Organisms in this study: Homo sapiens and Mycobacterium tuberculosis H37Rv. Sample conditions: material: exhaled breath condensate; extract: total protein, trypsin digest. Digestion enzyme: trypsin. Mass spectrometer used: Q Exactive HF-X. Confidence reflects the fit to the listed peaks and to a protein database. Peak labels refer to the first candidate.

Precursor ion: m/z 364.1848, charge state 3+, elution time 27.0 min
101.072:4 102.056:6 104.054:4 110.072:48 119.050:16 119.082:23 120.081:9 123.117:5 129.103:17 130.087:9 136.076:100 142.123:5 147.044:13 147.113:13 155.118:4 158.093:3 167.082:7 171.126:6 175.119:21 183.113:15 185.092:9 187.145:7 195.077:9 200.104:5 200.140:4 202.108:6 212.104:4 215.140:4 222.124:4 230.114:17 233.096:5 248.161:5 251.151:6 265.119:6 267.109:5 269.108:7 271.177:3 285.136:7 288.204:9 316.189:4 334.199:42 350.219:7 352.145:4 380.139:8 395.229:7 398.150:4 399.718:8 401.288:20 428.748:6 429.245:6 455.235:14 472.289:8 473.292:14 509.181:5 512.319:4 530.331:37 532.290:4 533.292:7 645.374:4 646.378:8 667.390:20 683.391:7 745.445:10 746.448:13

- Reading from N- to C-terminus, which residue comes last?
  Arginine [R].

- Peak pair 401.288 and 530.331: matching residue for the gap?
  Gap: 129.043 | Match: glutamate (E) | Residue mass: 129.043

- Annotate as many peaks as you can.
  * 136.076 = Imm-Y
* 110.072 = Imm-H
* 334.199 = y5++
* 530.331 = y4
* 175.119 = y1
* 401.288 = y3
* 667.390 = y5
* 455.235 = y7-H2O++
* 288.204 = y2
* 399.718 = y6++
* 380.139 = int EMH-H2O
* 269.108 = int MH
* 265.119 = a2
* 102.056 = Imm-E
* 267.109 = int HE
* 512.319 = y4-H2O
* 398.150 = int EMH
* 104.054 = Imm-M
* 271.177 = y2-NH3
* 158.093 = y1-NH3

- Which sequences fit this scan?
  YEMHELLR
Assignment confidence: 99%